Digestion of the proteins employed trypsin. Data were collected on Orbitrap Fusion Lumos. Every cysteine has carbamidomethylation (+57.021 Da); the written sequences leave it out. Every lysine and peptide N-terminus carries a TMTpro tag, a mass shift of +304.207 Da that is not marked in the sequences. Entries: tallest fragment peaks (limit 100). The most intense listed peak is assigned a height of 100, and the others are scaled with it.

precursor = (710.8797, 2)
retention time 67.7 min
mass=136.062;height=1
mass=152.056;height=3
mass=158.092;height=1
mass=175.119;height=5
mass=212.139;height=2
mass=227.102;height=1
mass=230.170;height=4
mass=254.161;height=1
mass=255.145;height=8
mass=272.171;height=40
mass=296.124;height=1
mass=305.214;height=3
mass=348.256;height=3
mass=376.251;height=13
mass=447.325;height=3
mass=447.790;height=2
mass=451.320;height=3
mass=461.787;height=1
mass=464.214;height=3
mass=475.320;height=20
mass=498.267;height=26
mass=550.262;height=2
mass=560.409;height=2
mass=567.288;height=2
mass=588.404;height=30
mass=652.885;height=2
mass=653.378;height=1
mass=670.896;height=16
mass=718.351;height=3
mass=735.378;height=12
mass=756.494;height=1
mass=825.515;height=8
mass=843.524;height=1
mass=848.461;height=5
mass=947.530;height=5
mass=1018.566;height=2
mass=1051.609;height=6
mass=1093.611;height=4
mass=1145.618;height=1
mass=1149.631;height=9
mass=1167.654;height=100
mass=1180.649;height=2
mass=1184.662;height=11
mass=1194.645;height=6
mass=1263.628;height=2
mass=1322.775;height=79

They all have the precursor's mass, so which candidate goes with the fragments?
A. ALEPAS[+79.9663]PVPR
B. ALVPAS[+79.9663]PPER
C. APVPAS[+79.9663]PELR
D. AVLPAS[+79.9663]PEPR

Candidate D. Looking at matched b and y ions, we get 3 for A, 5 for B, 2 for C and 7 for D.

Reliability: firm, 99%
Fragment annotation:
158.092  y1-NH3
175.119  y1
227.102  int(PE)
254.161  y2-H2O
255.145  y2-NH3
272.171  y2
305.214  tag ion
348.256  a1
376.251  b1
447.325  a2
475.320  b2
498.267  y4
560.409  a3
567.288  y5-H3PO4
588.404  b3
735.378  y7-H3PO4
756.494  b5
825.515  b6-H3PO4
848.461  y8-H3PO4
947.530  y9-H3PO4
1051.609  b8-H3PO4